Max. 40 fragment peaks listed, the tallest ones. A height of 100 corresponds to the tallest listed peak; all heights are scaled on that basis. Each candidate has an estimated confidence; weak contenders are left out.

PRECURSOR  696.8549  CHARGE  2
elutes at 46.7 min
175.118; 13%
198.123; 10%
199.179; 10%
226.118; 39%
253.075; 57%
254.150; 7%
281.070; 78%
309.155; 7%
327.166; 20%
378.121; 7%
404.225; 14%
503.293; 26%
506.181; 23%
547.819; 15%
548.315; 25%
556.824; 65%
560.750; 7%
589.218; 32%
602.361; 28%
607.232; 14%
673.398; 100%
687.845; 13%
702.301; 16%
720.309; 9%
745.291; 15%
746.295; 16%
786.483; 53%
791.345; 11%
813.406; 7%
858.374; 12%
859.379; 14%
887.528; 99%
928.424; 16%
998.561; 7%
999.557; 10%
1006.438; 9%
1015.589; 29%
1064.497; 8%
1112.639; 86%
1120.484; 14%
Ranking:
1. C[Pyro-carbamidomethyl]HPQTIAVVQTR | favoured
Fragment assignments: y1 at 175.118, y3 at 404.225, y4 at 503.293, y5 at 602.361, y6 at 673.398, y7 at 786.483, y8 at 887.528, y9 at 1015.589, y10 at 1112.639, y10++ at 556.824, b2 at 281.070, b3 at 378.121, b4 at 506.181, b5 at 607.232, b6 at 720.309, b7 at 791.345, y9-NH3 at 998.561, y10-H2O++ at 547.819, y10-NH3++ at 548.315, b5-H2O at 589.218, b6-H2O at 702.301, a2 at 253.075, precursor-H2O++ at 687.845, internal PQ-CO at 198.123, internal PQ at 226.118, internal PQT-H2O at 309.155, internal PQT at 327.166

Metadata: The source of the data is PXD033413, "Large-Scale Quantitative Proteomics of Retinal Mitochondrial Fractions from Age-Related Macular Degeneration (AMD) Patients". Origin (species): Homo sapiens. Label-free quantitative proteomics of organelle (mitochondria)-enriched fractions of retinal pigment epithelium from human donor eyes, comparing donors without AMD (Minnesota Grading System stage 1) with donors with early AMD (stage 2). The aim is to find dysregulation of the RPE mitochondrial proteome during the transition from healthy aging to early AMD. Recorded for this sample: material: retinal pigment epithelium, organelle-enriched fraction; clinical group: early AMD (Minnesota Grading System stage 2). Proteolysis was carried out with trypsin. Source instrument: Orbitrap Fusion Lumos.